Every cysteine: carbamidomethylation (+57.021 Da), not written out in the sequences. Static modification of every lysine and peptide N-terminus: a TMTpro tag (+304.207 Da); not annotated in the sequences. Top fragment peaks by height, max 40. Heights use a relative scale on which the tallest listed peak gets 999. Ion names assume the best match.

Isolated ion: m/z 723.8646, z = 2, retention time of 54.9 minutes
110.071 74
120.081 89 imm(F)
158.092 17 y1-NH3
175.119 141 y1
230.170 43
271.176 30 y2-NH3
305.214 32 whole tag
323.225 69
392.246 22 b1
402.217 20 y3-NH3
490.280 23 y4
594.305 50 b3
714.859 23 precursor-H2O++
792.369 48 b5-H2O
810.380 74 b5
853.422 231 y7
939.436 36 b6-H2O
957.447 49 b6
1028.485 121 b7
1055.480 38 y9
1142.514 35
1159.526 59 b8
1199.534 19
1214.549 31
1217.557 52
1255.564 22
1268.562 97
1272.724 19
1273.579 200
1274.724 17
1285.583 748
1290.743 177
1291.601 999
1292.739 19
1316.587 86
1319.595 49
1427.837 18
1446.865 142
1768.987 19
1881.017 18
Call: SSDESFAMIR 99%
Elemental formula: C55[13C]7H100N14[15N]2O21S; Theoretical neutral mass: 1445.7145 Da; Mass error: +0.1 ppm; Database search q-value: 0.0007; From protein: Succinyl-CoA:3-ketoacid coenzyme A transferase 1, mitochondrial (Oxct1, B2GV06); Residues: 381-390; Measured neutral mass: 1445.715 Da; Termini: one end was not made by the enzyme

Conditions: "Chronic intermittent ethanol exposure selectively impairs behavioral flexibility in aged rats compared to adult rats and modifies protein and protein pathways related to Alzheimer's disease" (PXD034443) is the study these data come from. Sample organism: Rattus norvegicus. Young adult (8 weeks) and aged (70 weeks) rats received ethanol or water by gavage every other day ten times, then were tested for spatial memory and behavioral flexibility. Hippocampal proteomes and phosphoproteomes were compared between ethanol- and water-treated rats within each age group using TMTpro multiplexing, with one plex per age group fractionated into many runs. Experimental condition: material: hippocampus; time: young adult (8 weeks old at start); tmt mix: ethanol gavage and water gavage rats; fraction: 18. Protease for the digest: trypsin. Acquisition instrument: Q Exactive HF.